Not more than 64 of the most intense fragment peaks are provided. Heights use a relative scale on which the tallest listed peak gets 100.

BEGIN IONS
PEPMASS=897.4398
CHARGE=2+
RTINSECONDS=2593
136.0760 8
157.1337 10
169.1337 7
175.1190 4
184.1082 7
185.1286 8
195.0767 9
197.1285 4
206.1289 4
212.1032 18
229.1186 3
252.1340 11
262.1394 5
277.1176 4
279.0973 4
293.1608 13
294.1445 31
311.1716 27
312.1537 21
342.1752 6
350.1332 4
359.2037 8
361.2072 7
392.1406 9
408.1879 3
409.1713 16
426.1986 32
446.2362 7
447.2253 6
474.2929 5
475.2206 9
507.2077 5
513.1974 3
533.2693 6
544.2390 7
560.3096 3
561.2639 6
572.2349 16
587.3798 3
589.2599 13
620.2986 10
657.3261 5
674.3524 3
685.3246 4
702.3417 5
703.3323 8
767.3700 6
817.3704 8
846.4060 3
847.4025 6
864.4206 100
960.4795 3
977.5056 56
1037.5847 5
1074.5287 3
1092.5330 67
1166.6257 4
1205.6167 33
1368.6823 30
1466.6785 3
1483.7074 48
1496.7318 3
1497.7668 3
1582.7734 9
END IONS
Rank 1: NPVDYIDLPFSSSPSR (prob. 99%)
Molecular formula: C80H120N20O27; Theoretical neutral mass: 1792.8632 Da; Matched intensity: 86%; Cleavages seen: 13 of 15; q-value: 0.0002; Measured neutral mass: 1792.865 Da; Order taken from the database: N1-P2, P14-S15
Identified fragments:
136.0760  Imm-Y
169.1337  int(PV-CO)
175.1190  y1
184.1082  a2
195.0767  b2-NH3
197.1285  int(PV)
212.1032  b2
229.1186  int(ID)
279.0973  int(DY)
293.1608  b3-H2O
294.1445  b3-NH3
311.1716  b3
312.1537  int(PVD)
342.1752  y3-NH3
359.2037  y3
408.1879  b4-H2O
409.1713  b4-NH3
426.1986  b4
446.2362  y4
475.2206  int(PVDY)
507.2077  int(DYID)
533.2693  y5
561.2639  a5
572.2349  b5-NH3
589.2599  b5
620.2986  y6
674.3524  a6
685.3246  b6-NH3
702.3417  b6
703.3323  int(PVDYID)
767.3700  y7
817.3704  b7
846.4060  y8-H2O
847.4025  y8-NH3
864.4206  y8
960.4795  y9-NH3
977.5056  y9
1074.5287  y10-H2O
1092.5330  y10
1205.6167  y11
1368.6823  y12
1466.6785  y13-NH3
1483.7074  y13
1582.7734  y14
Probable second peptide in the scan: AIIDNTESYSLLIVDK (2+), giving b2 185.1286, y2 262.1394, y3 361.2072, y4 474.2929, y5 587.3798, y9 1037.5847, y10 1166.6257

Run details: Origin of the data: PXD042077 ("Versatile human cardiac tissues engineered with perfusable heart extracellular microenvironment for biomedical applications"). Derived from Sus scrofa domesticus. Recorded for this sample: material: decellularized heart extracellular matrix hydrogel. Cleavage enzyme: trypsin. Instrument used: Q Exactive HF. Fragmentation used: HCD.